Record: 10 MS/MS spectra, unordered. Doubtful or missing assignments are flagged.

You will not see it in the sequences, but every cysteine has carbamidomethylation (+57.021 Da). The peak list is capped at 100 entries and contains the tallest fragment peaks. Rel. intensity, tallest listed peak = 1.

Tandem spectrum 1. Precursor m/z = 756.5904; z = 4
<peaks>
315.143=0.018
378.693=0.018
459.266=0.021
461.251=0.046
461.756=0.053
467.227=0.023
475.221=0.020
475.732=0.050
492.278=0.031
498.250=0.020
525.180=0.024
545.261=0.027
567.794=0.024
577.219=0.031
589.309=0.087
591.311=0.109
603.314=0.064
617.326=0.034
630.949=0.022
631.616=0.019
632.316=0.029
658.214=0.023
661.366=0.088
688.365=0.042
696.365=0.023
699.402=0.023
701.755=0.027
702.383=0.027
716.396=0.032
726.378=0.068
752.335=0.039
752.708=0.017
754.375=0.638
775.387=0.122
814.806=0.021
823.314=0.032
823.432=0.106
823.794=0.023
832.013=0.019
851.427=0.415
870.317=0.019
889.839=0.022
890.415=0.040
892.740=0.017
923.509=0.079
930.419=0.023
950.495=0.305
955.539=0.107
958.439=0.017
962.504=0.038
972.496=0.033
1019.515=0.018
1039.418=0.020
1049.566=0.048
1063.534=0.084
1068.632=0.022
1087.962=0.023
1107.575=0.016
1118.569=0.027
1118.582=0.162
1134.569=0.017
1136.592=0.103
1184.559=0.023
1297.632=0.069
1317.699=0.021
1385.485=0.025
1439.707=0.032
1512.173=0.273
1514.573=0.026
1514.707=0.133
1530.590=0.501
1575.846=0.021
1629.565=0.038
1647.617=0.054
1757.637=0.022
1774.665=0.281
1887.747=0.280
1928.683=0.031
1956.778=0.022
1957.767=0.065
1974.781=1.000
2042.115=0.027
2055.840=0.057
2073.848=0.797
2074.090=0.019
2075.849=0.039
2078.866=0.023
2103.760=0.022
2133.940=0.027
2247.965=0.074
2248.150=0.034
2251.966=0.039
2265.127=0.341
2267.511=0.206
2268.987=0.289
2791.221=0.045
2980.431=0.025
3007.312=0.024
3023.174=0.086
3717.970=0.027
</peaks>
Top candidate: SFIKDYPVVSIEDPFDQDDWGAWQK with a calcium ion in place of two protons (+37.947 Da) (unlocalised) 0.90
What each peak is:
int WQ: 315.143
y3: 461.251
int DYPV: 475.221
y9-18^2: 577.219
y5: 589.309
b5: 591.311
a6: 726.378
precursor-17^4: 752.335
b6: 754.375
y6: 775.387
y13-17^2: 814.806
y13^2: 823.314
a7: 823.432
b7: 851.427
y7: 890.415
y23^3: 930.419
b8: 950.495
b9: 1049.566
b10-18: 1118.582
b10: 1136.592
precursor^2: 1512.173
y12: 1530.590
y14-17: 1757.637
y14: 1774.665
y15: 1887.747
y16-18: 1956.778
y16-17: 1957.767
y16: 1974.781
y17-18: 2055.840
y17: 2073.848
b18: 2133.940
y19-18: 2251.966

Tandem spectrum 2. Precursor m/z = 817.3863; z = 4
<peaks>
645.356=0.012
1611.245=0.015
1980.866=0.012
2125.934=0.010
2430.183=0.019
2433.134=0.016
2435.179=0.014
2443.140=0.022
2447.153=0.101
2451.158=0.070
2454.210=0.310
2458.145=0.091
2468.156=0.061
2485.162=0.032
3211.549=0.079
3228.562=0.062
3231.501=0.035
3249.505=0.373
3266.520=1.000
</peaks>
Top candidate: QQTQHAVEGDCDIHVLKQDGQFSVLFTK plus a calcium ion in place of two protons (+37.947 Da), site not determined 0.40
What each peak is:
b17-17: 1980.866
b18: 2125.934
precursor: 3266.520

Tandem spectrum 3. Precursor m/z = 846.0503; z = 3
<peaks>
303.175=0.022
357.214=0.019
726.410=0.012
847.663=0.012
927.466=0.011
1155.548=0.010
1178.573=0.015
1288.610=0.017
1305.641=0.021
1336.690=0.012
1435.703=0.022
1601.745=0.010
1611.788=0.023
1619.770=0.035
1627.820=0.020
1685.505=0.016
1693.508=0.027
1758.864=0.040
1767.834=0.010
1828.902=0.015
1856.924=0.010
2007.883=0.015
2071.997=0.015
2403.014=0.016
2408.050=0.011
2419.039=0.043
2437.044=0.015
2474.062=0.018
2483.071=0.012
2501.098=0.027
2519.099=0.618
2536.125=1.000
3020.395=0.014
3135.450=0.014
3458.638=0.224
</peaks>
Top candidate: QGGASQSDKTPEELFHPLGADSQV + a potassium ion in place of a proton (+37.956 Da) (site open) 0.40
What each peak is:
y18: 2007.883
y23: 2408.050
b23: 2419.039
precursor: 2536.125

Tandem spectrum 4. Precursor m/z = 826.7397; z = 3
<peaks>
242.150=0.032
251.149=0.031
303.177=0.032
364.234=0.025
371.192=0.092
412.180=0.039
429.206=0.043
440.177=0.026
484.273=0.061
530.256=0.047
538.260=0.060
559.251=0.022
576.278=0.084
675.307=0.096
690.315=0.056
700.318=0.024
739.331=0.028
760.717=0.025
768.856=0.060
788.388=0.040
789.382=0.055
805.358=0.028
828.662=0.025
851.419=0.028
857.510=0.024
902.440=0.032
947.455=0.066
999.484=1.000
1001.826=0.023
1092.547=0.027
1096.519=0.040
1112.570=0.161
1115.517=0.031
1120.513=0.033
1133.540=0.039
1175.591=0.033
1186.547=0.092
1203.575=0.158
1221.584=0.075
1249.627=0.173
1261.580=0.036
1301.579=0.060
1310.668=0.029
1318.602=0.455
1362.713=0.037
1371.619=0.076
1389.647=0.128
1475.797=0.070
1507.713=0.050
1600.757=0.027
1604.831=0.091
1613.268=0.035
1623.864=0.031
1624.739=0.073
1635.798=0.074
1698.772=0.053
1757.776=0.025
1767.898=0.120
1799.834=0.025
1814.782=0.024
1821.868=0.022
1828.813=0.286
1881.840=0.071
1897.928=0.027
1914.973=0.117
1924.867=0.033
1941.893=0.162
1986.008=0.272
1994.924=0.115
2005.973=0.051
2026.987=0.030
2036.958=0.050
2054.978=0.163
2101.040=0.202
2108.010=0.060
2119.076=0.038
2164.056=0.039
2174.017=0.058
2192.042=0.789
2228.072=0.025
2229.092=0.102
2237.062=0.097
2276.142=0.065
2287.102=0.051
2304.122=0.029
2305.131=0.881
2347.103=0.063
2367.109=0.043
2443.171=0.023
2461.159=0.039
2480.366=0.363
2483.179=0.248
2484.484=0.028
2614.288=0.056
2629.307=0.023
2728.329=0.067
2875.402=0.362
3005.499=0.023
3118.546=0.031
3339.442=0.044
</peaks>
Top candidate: unknown

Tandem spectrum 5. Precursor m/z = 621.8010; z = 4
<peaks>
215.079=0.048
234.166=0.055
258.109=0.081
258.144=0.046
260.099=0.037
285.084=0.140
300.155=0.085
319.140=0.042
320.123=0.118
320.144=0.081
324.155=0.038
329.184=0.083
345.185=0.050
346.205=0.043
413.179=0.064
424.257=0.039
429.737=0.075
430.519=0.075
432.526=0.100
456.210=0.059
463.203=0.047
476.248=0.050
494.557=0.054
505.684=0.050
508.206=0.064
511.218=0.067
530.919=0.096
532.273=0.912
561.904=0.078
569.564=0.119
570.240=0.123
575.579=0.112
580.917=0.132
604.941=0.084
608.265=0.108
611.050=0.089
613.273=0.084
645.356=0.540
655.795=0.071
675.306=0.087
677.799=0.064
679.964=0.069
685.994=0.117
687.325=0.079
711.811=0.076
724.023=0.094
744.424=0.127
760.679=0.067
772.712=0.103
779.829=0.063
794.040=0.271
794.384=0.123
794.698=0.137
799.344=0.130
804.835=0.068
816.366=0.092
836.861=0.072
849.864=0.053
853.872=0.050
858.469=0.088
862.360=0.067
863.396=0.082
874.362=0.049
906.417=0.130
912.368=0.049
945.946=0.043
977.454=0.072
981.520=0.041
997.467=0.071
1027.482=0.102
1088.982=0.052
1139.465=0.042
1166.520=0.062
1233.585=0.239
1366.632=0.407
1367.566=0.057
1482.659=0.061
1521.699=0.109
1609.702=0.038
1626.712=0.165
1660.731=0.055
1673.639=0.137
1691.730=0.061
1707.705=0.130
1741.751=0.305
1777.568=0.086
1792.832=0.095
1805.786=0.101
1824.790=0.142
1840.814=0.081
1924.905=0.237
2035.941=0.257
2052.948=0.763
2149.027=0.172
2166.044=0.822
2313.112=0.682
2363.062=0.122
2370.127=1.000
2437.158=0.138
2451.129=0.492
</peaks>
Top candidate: NGFIQSLKDDPSQSANVLGEAQK with a potassium ion in place of a proton (+37.956 Da) (unlocalised) 0.40
What each peak is:
int GEA: 258.109
y2-17: 258.144
int LGE: 300.155
b3: 319.140
y3-17: 329.184
y3: 346.205
y8^2: 429.737
int FIQS: 476.248
y5: 532.273
b10-17^2: 570.240
y6: 645.356
y7: 744.424
y8: 858.469
b16-17^2: 862.360
b10-17: 1139.465
b15-17: 1609.702
b15: 1626.712
y18: 1924.905
y19-17: 2035.941
y19: 2052.948
y20-17: 2149.027
y20: 2166.044
y21: 2313.112
y22: 2370.127

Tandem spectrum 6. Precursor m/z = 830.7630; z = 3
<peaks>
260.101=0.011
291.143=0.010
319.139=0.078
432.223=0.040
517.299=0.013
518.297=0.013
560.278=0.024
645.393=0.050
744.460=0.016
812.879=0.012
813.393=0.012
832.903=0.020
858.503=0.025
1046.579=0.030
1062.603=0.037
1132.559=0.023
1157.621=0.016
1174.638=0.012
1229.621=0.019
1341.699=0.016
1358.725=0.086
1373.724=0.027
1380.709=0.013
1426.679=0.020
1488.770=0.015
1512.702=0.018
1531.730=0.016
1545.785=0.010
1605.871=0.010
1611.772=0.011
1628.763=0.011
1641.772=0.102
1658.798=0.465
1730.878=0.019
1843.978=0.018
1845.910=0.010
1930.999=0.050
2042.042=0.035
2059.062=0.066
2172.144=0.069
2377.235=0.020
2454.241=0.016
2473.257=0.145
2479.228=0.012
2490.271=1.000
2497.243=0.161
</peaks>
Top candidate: not identified

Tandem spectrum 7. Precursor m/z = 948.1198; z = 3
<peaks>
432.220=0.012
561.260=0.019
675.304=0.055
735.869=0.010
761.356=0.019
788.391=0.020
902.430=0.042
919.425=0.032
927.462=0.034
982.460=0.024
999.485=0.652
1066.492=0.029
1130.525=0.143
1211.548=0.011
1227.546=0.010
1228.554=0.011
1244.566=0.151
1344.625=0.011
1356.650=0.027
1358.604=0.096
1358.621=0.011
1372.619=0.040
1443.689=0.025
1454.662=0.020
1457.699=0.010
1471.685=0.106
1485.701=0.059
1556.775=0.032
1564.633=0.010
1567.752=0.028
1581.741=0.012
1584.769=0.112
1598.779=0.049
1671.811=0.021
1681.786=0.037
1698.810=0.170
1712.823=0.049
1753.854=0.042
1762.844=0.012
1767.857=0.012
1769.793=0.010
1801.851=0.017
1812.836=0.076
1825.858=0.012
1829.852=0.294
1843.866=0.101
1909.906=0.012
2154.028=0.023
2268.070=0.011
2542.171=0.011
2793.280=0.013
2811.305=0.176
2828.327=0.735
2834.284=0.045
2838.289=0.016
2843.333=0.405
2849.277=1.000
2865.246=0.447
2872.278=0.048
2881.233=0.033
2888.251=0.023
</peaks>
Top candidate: FNKDQQSAFYE[Methyl]ILNMPNLNEEQR 0.85
Theoretical neutral mass: 2841.3392 Da
Precursor error: -0.6 ppm
Explained intensity: 27%
Bond coverage: 13 of 22
Residues the ladder does not order: F1-Q6, S7-A8, Y10-E11, E21-R23
What each peak is:
y3: 432.220
y4: 561.260
y5: 675.304
y12^2: 735.869
b6: 761.356
y6: 788.391
y7: 902.430
b8: 919.425
y8-17: 982.460
y8: 999.485
b9: 1066.492
y9: 1130.525
b10-18: 1211.548
y10-17: 1227.546
y10-17 13C: 1228.554
y10: 1244.566
a11: 1344.625
b11: 1372.619
a12: 1457.699
b12: 1485.701
b13: 1598.779
b14: 1712.823
b15-18: 1825.858
b15: 1843.866

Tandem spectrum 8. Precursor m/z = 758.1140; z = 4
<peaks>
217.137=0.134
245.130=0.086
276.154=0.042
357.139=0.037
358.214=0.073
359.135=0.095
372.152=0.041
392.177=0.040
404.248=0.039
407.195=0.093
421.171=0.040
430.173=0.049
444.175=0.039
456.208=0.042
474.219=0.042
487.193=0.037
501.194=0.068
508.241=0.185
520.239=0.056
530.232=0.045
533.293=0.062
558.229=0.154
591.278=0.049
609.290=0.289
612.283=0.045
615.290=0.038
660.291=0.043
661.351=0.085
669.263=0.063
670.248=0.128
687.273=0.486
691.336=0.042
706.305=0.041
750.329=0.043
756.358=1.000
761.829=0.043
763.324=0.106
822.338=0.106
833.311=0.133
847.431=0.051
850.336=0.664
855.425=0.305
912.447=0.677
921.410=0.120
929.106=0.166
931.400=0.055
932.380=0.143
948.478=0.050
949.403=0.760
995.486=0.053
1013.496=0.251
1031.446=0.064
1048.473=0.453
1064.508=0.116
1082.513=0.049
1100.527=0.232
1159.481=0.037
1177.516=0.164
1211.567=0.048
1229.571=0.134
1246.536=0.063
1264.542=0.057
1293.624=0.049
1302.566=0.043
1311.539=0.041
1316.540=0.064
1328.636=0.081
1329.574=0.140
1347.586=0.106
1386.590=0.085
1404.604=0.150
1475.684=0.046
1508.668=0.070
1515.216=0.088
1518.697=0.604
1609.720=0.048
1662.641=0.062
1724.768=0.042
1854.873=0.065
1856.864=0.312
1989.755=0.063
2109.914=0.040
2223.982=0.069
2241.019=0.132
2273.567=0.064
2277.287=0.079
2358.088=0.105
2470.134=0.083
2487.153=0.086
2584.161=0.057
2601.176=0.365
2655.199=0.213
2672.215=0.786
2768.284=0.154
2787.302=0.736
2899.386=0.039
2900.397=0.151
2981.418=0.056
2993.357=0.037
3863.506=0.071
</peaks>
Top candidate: MLLADQGQSWKEEVVTVETWQEGSLK with a calcium ion in place of two protons (+37.947 Da); the site is not settled 0.40
What each peak is:
a2: 217.137
b2: 245.130
b3: 358.214
y4: 404.248
y5: 533.293
y6: 661.351
y7: 847.431
y24^3: 929.106
y8: 948.478
precursor^2: 1515.216
y20: 2358.088
y22-17: 2584.161
y22: 2601.176
y23-17: 2655.199
y23: 2672.215
y24-17: 2768.284

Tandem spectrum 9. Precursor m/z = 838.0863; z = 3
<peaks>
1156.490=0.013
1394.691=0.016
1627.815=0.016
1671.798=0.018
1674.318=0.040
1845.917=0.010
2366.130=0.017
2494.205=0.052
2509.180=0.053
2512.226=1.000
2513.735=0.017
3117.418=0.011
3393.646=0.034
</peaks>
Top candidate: NGFIQSLKDDPSQSANLLAEAKK + a potassium ion in place of a proton (+37.956 Da) (site open) 0.35
What each peak is:
b10: 1156.490
b22: 2366.130

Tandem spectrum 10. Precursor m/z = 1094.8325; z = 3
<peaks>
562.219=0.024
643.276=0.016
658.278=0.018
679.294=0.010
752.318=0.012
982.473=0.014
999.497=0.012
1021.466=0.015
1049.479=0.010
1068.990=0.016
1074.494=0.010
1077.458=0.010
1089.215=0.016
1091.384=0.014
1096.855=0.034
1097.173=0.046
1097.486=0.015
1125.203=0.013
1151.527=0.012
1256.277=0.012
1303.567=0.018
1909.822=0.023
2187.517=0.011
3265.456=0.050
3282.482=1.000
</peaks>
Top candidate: ADNNFNKEQQN[Ammonia-loss]AFYEILNM[Oxidation]PNLNEEQR 0.10 or ADNNFN[Ammonia-loss]KEQQNAFYEILNM[Oxidation]PNLNEEQR 0.10 or ADNNFNKEQQ[Ammonia-loss]NAFYEILNM[Oxidation]PNLNEEQR 0.05 or ADNNFNKEQ[Ammonia-loss]QNAFYEILNM[Oxidation]PNLNEEQR 0.05
The fragments leave the site open.
What each peak is, taking the likeliest candidate:
b5: 562.219
y5-17: 658.278
b12^2: 679.294
y8-17: 982.473
y8: 999.497
b18^2: 1068.990
b16: 1909.822
precursor: 3282.482

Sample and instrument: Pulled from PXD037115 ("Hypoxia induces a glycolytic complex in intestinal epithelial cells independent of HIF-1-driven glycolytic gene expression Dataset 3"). The sample analysed here came from Homo sapiens. The study asks how hypoxia promotes glycolysis beyond HIF-1-driven transcription of glycolytic enzymes. Rate-limiting glycolytic enzymes were immunoprecipitated from Caco-2 intestinal epithelial cells kept in normoxia or hypoxia (1% O2), and their interactomes were analysed by mass spectrometry. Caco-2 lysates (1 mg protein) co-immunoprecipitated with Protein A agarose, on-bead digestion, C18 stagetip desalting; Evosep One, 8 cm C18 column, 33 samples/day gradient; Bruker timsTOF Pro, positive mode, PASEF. The peptides come from proteins digested with trypsin. The software merged each recognised isotope cluster into one peak at charge 1.